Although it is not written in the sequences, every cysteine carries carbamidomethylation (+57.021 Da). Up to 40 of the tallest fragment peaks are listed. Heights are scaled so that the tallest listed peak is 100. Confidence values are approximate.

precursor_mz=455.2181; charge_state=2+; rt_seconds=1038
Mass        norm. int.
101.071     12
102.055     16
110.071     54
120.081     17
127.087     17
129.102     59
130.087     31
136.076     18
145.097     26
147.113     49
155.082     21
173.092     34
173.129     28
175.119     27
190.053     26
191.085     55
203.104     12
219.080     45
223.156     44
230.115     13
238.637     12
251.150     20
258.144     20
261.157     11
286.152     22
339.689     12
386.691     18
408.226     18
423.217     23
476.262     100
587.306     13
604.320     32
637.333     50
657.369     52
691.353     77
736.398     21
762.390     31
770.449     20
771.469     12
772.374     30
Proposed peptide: M(ox)ASQPFGR
ID confidence: high
Formula: C38H60N12O12S
Calculated mass: 908.4174 Da
Mass error: +4.6 ppm
Backbone bonds with an ion: 5 of 7
What each peak is:
  101.071 Q immonium
  120.081 F immonium
  155.082 b_2-CH4SO
  175.119 y_1
  191.085 a_2
  219.080 b_2
  238.637 y_4++
  423.217 prec-CH4SO++
  476.262 y_4
  604.320 y_5
  691.353 y_6
  762.390 y_7

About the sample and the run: The sample is from Homo sapiens. The protease here was trypsin. These are HCD spectra.